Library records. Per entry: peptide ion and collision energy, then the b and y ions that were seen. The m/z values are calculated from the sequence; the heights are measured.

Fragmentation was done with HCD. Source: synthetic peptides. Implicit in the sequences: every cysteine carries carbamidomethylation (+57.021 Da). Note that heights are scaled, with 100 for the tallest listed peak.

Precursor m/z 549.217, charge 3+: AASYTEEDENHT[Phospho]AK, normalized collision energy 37
143.081 : 100 = b2+
147.113 : 69 = y1+
218.150 : 27 = y2+
230.114 : 15 = b3+
325.637 : 10 = y5++
536.223 : 15 = y4+
627.238 : 14 = y10++
650.266 : 22 = y5+
894.335 : 24 = y7+
1023.378 : 17 = y8+

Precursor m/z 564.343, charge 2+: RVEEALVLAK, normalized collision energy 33
147.113 : 55 = y1+
218.150 : 62 = y2+
293.153 : 2 = b5++
331.234 : 28 = y3+
349.695 : 9 = b6++
385.219 : 2 = b3+
399.229 : 15 = b7++
430.302 : 5 = y4+
455.771 : 5 = b8++
491.290 : 1 = b9++
514.262 : 6 = b4+
585.299 : 16 = b5+
698.383 : 61 = b6+
797.452 : 100 = b7+
910.536 : 52 = b8+
981.573 : 31 = b9+

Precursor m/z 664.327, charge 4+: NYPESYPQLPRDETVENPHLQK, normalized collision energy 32
147.113 : 7 = y1+
275.171 : 7 = y2+
278.114 : 21 = b2+
311.687 : 9 = y5++
375.166 : 2 = b3+
388.255 : 11 = y3+
525.314 : 8 = y4+
622.367 : 27 = y5+
634.334 : 31 = y16+++
655.323 : 2 = y11++
688.688 : 2 = y17+++
736.410 : 9 = y6+
781.900 : 21 = y13++
793.064 : 24 = y20+++
838.442 : 11 = y14++
865.453 : 8 = y7+
902.471 : 9 = y15++
950.997 : 100 = y16++
1032.529 : 15 = y17++
1076.045 : 41 = y18++
1140.566 : 19 = y19++

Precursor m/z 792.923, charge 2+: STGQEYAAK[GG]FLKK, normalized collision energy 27
147.113 : 20 = y1+
189.087 : 22 = b2+
275.208 : 29 = y2+
374.167 : 16 = b4+
388.292 : 11 = y3+
503.210 : 18 = b5+
535.360 : 32 = y4+
541.821 : 7 = y8++
606.343 : 15 = y9++
666.273 : 12 = b6+
670.372 : 19 = y10++
698.883 : 100 = y11++
749.407 : 14 = y12++
777.498 : 20 = y5+
848.535 : 39 = y6+
919.572 : 62 = y7+
1050.485 : 10 = b9+
1082.636 : 95 = y8+
1211.678 : 56 = y9+
1310.638 : 16 = b11+
1396.758 : 13 = y11+

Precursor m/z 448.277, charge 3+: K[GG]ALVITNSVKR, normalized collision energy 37
175.119 : 67 = y1+
303.214 : 18 = y2+
314.182 : 13 = b2+
352.706 : 15 = y6++
402.282 : 15 = y3+
409.248 : 13 = y7++
427.266 : 28 = b3+
458.782 : 8 = y8++
489.314 : 36 = y4+
515.324 : 6 = y9++
526.335 : 32 = b4+
603.357 : 56 = y5+
639.419 : 8 = b5+
704.405 : 100 = y6+
817.489 : 67 = y7+
916.557 : 18 = y8+
1029.641 : 6 = y9+
1100.679 : 5 = y10+

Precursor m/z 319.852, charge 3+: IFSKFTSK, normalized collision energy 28
147.113 : 51 = y1+
234.145 : 53 = y2+
261.160 : 9 = b2+
305.682 : 18 = y5++
335.193 : 44 = y3+
349.198 : 31 = y6++
422.732 : 33 = y7++
482.261 : 89 = y4+
610.356 : 50 = y5+
697.388 : 100 = y6+

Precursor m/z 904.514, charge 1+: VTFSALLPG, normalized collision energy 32
173.092 : 71 = y2+
201.123 : 29 = b2+
286.176 : 30 = y3+
348.192 : 11 = b3+
399.260 : 5 = y4+
435.224 : 20 = b4+
506.261 : 100 = b5+
619.345 : 100 = b6+
732.429 : 18 = b7+